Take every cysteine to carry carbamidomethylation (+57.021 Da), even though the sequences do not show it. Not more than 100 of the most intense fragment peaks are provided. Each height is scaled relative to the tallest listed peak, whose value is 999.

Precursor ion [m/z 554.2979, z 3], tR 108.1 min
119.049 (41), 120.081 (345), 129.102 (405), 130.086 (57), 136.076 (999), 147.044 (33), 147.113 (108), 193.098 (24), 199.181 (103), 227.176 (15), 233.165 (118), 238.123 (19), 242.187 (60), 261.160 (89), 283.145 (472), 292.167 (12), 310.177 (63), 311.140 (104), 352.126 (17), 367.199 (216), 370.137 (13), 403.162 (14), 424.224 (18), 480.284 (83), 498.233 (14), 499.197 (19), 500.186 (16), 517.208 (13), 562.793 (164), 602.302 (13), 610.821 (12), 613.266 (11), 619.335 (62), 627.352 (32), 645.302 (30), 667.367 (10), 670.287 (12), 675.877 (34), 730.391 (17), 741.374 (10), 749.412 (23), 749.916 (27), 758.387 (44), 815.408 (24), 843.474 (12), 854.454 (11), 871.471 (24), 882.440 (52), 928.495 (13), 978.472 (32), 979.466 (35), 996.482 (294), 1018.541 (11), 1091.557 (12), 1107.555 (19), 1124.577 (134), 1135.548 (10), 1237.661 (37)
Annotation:
147.113: y1+ +K
310.177: y2+ +Y
367.199: y3+ +G
480.284: y4+ +I
627.352: y5+ +F
882.440: y8+ +D(-18.01)GT
996.482: y9+ +N
1124.577: y10+ +K
562.793: y10++
1237.661: y11+ +L
619.335: y11++
675.877: y12++ +L
749.412: y13++ +F
311.140: b2+ +YF
424.224: b3+ +L
129.102: y1-H2O+
130.086: y1-NH3+
292.167: y2-H2O+
978.472: y9-H2O+
1107.555: y10-NH3+
610.821: y11-NH3++
667.367: y12-NH3++
283.145: a2+
199.181: LL-CO internal
227.176: LL internal
233.165: FL-CO internal
242.187: LK internal
261.160: FL internal
370.137: ND(-18.01)GT internal
403.162: D(-18.01)GTF internal
120.081: immonium F
136.076: immonium Y
749.916: y13++ isotope
Candidate sequences:
1) YFLLKND(-18.01)GTFIGYK (prob. 0.70)
2) YFLLKNDGT(-18.01)FIGYK (prob. 0.15)
Organism: Homo sapiens; Measured neutral mass: 1659.872 Da

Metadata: Sample source (organism): Homo sapiens. Recorded for this sample: strain: HEK293T; material: cells; genotype: HA-AKT1 overexpression; time: 48 h post transfection; extract: HA immunoprecipitation, AKT1 gel band. Protease for the digest: trypsin. Instrument: Orbitrap Fusion Lumos (fragmentation by HCD).